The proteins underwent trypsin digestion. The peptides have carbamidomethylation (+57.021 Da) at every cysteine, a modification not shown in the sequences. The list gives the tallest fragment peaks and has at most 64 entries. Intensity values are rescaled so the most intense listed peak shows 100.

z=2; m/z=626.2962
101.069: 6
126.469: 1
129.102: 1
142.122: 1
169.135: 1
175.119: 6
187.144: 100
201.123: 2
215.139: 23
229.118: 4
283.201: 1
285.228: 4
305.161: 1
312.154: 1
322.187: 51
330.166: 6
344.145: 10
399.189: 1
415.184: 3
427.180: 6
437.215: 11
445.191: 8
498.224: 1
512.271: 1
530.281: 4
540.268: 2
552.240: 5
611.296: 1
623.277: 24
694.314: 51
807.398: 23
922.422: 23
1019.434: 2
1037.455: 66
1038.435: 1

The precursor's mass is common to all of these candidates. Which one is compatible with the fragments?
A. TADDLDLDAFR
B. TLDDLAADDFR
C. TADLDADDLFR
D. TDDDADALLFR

The peptide is TLDDLAADDFR (B).

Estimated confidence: 99%
Explained peaks:
175.119 → y1
187.144 → a2
201.123 → int LD-CO
215.139 → b2
229.118 → int LD
305.161 → y2-NH3
312.154 → b3-H2O
322.187 → y2
330.166 → b3
344.145 → int LDD
415.184 → int DDLA
427.180 → b4-H2O
437.215 → y3
445.191 → b4
540.268 → b5-H2O
552.240 → y4
623.277 → y5
694.314 → y6
807.398 → y7
922.422 → y8
1019.434 → y9-H2O
1037.455 → y9